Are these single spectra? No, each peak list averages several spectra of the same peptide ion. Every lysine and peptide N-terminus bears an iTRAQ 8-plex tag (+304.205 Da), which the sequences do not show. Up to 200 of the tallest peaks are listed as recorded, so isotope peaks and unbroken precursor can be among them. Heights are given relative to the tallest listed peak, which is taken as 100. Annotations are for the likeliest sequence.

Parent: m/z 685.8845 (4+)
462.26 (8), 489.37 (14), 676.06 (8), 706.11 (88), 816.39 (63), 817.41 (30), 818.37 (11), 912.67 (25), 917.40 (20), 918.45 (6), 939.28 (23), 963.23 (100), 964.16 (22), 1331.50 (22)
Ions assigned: y(4) (462.26); y(8) (816.39); y(9) +T (917.40); y(13) (1331.50); y(15)++ +LK (939.28); b(6)++ (489.37); b(11)++ (912.67); b(12)++ +T (963.23); y(8) iso1 (817.41); y(9) iso1 (918.45)
Interpretation: FEGILLKPSMVTPGAEATDR
How sure: highly likely
Mods: only the fixed ones | Chemical formula: C108[13C]14H202N30[15N]2O36S | Calculated mass: 2739.5091 Da | Protein: Fructose-bisphosphate aldolase 1, chloroplastic (FBA1, Q9SJU4) | Location: 262-281 | Organism: Arabidopsis thaliana

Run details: The origin of the sample is Arabidopsis thaliana. The method of fragmentation was CID. Fragment masses are of low resolution, good to about 0.5 m/z.